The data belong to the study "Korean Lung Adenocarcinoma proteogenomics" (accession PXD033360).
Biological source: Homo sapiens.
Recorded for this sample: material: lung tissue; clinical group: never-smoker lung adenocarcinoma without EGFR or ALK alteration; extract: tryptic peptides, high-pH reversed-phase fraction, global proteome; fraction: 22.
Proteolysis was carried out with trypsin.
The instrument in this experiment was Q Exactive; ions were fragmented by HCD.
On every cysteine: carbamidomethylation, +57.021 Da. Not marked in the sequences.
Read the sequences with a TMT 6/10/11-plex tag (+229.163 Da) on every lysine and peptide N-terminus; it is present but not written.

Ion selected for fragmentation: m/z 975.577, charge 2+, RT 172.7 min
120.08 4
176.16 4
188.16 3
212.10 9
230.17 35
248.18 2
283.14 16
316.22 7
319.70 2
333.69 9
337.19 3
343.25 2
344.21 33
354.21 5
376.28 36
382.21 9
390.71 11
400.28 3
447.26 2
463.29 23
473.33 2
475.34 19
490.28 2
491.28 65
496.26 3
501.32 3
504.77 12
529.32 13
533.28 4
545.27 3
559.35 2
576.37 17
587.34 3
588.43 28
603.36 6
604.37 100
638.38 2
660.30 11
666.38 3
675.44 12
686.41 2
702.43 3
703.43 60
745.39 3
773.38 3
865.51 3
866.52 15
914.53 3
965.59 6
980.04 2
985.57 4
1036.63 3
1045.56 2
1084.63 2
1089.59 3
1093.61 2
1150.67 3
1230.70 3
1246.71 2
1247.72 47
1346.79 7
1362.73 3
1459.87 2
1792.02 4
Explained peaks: 376.28: y1 | 475.34: y2 | 588.43: y3 | 866.52: y5 | 965.59: y6 | 1036.63: y7 | 1150.67: y8 | 1346.79: y10 | 1459.87: y11 | 344.21: b1 | 491.28: b2 | 604.37: b3 | 703.43: b4 | 914.53: b6 | 985.57: b7 | 1084.63: b8 | 1362.73: b10 | 1230.70: y9-NH3 | 587.34: b3-NH3 | 686.41: b4-NH3 | 316.22: a1 | 463.29: a2 | 576.37: a3 | 675.44: a4 | 212.10: internal PN | 283.14: internal PNA | 382.21: internal VPNA | 545.27: internal PNAVY | 660.30: internal PNAVYD | 120.08: imm F | 230.17: tag ion
Peptide: NFLVPNAVYDIVK (0.99)
Modified residues: only the fixed ones
Monoisotopic mass: 1949.1392 Da
Explained intensity: 76%
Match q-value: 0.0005
Protein match: Erlin-2 (ERLIN2, O94905)
Location: 93-105
Measured neutral mass: 1949.139 Da
Specificity: one end was not made by the enzyme